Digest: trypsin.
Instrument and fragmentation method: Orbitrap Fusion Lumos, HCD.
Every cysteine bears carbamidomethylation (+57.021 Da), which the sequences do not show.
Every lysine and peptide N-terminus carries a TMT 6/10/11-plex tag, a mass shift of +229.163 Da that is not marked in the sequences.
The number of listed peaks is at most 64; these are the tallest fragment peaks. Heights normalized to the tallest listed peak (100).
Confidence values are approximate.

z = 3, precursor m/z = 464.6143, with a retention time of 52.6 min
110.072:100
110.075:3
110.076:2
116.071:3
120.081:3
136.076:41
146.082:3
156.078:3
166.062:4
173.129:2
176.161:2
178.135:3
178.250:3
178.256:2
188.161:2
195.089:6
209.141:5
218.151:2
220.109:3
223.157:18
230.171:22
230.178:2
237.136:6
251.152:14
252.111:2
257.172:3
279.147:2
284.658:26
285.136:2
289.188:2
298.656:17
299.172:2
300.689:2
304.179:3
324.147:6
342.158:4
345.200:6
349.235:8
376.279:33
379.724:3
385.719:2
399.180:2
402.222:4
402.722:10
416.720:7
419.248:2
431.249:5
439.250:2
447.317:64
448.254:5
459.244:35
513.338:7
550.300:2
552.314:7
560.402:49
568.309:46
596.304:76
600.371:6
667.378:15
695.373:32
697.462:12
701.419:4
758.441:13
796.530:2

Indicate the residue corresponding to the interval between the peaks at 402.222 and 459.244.
Gap of 57.022 observed, consistent with residue mass 57.021 for glycine (G).

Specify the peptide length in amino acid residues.
9 residues.

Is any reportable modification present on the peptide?
Yes. Modification entry: deamidation on N1.

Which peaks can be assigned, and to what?
y1 +K at 376.279; y2 +A at 447.317; y3 +L at 560.402; y4 +H at 697.462; y4^2+ at 349.235; y5 +V at 796.530; b1 +N(deam) at 345.200; b2 +G at 402.222; b3 +G at 459.244; b4 +H at 596.304; b4^2+ at 298.656; b5 +V at 695.373; b6^2+ +H at 416.720; a3 at 431.249; a4 at 568.309; a5 at 667.378; int(GH) at 195.089; int(HV-CO) at 209.141; int(HL-CO) at 223.157; int(HV) at 237.136; int(HL) at 251.152; int(GGH) at 252.111; imm(H) at 110.072; cleaved tag at 230.171

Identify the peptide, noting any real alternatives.
N(deam)GGHVHLAK
ID confidence: high

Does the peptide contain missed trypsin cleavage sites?
No missed sites.

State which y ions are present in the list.
y1, y2, y3, y4 and y5.